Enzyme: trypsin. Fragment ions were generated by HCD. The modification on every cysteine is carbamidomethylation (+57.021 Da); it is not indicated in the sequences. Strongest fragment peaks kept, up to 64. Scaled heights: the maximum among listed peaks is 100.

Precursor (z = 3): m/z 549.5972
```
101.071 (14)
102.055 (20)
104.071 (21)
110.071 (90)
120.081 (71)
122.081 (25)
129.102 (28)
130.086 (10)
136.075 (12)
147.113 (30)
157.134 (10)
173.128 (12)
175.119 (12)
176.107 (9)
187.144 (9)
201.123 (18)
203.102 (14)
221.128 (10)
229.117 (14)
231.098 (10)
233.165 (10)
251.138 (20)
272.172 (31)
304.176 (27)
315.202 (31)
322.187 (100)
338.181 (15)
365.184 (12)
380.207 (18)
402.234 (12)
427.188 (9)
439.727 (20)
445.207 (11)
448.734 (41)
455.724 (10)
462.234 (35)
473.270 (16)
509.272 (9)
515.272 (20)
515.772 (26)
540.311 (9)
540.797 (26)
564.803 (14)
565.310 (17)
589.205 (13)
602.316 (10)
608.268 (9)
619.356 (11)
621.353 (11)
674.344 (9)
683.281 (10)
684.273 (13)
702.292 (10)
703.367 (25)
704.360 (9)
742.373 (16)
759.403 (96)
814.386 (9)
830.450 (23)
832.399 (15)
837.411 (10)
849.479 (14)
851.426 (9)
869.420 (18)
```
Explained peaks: 101.071 = imm. Q, 102.055 = imm. E, 129.102 = y1-H2O, 130.086 = y1-NH3, 147.113 = y1, 201.123 = y2-NH3, 203.102 = a2, 231.098 = b2, 315.202 = y3, 402.234 = y4, 473.270 = y5, 589.205 = b5, 602.316 = y6, 684.273 = b6-H2O, 702.292 = b6, 703.367 = y7, 814.386 = y8-H2O, 832.399 = y8
Matches: {"TEQDDILETEASPAK": "high"}
Modifications: none | Formula: C68H111N17O30 | Theoretical neutral mass: 1645.7683 Da | Error: +0.9 ppm | Bond coverage: 10 of 14 | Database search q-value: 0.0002